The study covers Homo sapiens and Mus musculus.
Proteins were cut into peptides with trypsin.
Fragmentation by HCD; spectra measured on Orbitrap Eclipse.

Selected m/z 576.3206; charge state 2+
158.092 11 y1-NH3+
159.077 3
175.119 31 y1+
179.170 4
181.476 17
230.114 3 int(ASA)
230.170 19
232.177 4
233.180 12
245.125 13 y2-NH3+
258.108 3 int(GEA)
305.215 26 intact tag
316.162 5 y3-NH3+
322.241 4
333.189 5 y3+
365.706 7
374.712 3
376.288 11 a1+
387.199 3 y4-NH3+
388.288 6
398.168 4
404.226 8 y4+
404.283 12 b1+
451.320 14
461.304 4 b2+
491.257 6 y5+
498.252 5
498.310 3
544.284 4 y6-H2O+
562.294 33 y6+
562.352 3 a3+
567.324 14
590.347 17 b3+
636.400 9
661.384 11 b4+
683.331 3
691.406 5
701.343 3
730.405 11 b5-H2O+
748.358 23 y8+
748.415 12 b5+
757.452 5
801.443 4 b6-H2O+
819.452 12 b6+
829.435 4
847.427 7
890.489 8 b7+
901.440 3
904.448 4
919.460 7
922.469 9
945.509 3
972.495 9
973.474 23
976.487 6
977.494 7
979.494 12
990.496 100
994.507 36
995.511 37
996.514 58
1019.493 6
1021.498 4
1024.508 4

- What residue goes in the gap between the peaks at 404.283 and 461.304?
  The two peaks differ by 57.021; this matches glycine (G), residue mass 57.021.

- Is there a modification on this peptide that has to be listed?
  Yep: a TMTpro tag on the N-terminus.

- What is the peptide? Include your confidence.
  [TMTpro]-VGEASAASR [very strong]

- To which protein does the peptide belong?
  Huntingtin (Htt, P42859, Mus musculus), residues 1183 to 1191.